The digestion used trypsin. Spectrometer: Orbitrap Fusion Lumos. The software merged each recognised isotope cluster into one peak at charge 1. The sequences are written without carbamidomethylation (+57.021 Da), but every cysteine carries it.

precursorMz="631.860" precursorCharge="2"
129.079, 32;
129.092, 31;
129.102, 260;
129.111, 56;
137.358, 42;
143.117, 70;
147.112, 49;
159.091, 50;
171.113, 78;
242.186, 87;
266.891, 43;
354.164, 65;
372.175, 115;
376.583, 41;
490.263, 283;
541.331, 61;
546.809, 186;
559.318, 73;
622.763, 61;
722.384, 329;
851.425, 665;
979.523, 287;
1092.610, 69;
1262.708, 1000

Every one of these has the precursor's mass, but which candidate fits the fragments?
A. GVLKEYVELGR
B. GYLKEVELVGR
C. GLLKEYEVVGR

Candidate C, GLLKEYEVVGR. For the b and y ions, the match counts are 0 for A, 0 for B and 9 for C.

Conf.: 99%
Marked peaks: 143.12 a2+, 171.11 b2+, 242.19 int(LK), 490.26 y8++, 541.33 b5+, 546.81 y9++, 559.32 y5+, 722.38 y6+, 851.43 y7+, 979.52 y8+, 1092.61 y9+, 1262.71 parent+